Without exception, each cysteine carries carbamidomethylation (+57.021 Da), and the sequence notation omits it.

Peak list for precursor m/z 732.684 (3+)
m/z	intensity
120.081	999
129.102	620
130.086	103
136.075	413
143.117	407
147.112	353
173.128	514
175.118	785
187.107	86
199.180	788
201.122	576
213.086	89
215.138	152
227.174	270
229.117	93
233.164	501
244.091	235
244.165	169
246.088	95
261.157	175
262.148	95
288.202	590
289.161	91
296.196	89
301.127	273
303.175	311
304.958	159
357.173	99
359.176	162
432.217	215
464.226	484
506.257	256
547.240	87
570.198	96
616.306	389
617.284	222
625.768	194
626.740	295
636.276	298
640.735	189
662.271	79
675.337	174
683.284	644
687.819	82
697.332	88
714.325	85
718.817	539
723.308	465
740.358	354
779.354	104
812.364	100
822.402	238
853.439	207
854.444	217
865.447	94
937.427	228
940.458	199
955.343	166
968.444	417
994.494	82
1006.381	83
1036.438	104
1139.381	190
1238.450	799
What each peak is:
- y1, 175.118
- y2, 303.175
- y3, 432.217
- y4, 547.240
- y5, 675.337
- y6, 822.402
- y7, 937.427
- y15 2+, 968.444
- b2, 261.157
- b7, 865.447
- b8, 994.494
- b11 2+, 687.819
- a2, 233.164
- F immonium, 120.081
- Y immonium, 136.075
Ranking:
* FLGLYRDEHQDFKDEQR (prob. 99%)
Theoretical neutral mass: 2195.0396 Da
Source protein: Small ribosomal subunit protein mS33 (Mrps33, Q9D2R8)
Protein positions: 67-83
Protein's organism: Mus musculus
Neutral mass: 2195.030 Da
Stretches of unproven order: F1-L2, G3-D7, H9-Q10

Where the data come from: Species of origin: Mus musculus. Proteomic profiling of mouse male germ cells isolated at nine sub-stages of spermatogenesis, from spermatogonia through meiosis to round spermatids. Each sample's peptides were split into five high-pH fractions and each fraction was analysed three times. Proteolysis: trypsin. Instrument used: Q Exactive HF. Fragmentation used: HCD.